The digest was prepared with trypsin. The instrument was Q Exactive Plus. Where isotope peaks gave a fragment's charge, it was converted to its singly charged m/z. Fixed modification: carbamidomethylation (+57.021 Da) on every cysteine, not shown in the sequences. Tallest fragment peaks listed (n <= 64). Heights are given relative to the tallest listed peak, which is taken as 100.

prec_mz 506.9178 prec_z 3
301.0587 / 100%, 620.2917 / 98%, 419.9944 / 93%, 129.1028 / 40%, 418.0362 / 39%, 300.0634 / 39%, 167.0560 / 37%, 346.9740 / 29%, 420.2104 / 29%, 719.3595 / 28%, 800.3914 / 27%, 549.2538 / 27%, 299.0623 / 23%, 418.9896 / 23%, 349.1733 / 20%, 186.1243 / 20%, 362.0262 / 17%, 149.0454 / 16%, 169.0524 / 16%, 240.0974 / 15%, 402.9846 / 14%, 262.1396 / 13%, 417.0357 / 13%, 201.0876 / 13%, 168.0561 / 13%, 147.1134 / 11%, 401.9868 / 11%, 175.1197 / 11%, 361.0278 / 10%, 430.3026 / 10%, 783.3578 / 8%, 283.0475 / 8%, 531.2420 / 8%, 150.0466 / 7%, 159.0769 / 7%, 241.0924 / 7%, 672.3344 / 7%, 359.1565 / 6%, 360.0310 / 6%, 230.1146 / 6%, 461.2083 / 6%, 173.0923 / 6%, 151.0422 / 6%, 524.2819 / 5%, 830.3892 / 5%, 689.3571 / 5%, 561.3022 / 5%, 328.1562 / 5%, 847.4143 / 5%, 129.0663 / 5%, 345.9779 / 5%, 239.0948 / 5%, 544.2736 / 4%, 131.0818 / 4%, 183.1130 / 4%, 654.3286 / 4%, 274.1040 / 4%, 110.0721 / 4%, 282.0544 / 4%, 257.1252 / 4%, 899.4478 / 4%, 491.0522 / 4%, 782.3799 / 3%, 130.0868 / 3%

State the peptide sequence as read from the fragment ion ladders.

The precursor appears at m/z 506.9178 with charge 3+; its neutral mass is 1517.732 Da.

The y series is read from the C-terminus and starts from water plus a proton (19.018):
y1 147.1134: +128.0956 = K
y2 262.1396: +115.0262 = D
y3 349.1733: +87.0337 = S
y4 420.2104: +71.0371 = A
y5 549.2538: +129.0434 = E
y6 620.2917: +71.0379 = A
y7 719.3595: +99.0678 = V
y8 847.4143: +128.0548 = Q
What is left from the last y ion to MH+: 671.32 = residues not identified by this step

Stepping through the b ions from the N-terminus, beginning from a proton (1.007):
b2 186.1243: +185.1170 = possibly G + K
b? 544.2736: +358.1493 = residues not identified by this step
b? 672.3344: +128.0608 = Q
b? 800.3914: +128.0570 = Q

These singly charged ions give only part of the sequence: [185.1170][358.1493]QQVAEASDK.

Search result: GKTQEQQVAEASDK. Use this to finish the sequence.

GK accounts for the 185.1170 gap (calc. 185.116).
TQE accounts for the 358.1493 gap (calc. 358.149).
Whole peptide: calculated 1517.732 Da, measured 1517.732.

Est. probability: 0.99
Explained peaks:
147.1134  y1 +K
262.1396  y2 +D
349.1733  y3 +S
420.2104  y4 +A
549.2538  y5 +E
620.2917  y6 +A
719.3595  y7 +V
847.4143  y8 +Q
186.1243  b2 +GK
544.2736  b5 +TQE
672.3344  b6 +Q
800.3914  b7 +Q
129.1028  y1-H2O
130.0868  y1-NH3
531.2420  y5-H2O
830.3892  y8-NH3
654.3286  b6-H2O
328.1562  b6-NH3++
782.3799  b7-H2O
274.1040  internal ASD
359.1565  internal TQE